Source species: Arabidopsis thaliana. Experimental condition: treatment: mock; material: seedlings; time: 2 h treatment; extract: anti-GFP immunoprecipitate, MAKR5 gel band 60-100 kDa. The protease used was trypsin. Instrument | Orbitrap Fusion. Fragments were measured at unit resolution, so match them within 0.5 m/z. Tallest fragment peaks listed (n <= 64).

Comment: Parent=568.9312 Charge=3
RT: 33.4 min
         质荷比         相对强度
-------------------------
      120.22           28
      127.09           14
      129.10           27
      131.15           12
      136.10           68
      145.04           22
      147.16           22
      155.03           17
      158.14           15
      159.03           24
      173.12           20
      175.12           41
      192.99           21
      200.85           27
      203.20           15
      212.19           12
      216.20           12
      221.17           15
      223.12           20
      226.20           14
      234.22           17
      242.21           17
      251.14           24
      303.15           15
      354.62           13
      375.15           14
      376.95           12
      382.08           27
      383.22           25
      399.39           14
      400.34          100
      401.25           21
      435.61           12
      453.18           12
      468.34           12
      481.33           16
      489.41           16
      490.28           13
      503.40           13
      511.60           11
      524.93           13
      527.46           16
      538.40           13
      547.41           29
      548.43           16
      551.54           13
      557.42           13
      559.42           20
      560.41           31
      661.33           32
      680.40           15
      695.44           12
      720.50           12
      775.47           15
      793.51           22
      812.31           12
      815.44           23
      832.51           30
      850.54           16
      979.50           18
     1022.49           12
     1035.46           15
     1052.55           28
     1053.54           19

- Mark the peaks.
  y1 175.12, y2 303.15, y3 400.34, y3^2 200.85, y4 547.41, y5 661.33, y6 775.47, y7 832.51, y9 1052.55, b2 173.12, y1-NH3 158.14, b3-H2O 242.21, immonium F 120.22, immonium Y 136.10, y3 iso1 401.25, y9 iso1 1053.54

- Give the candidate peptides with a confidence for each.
  ATSYMVGYGNNFPQR (prob. 99%)

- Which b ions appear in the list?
  b2.

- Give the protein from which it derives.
  Endoglucanase 6 (At1g64390, Q42059), residues 395 to 409 (shared; other genes: 3).

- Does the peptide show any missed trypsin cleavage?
  Missed cleavages: none.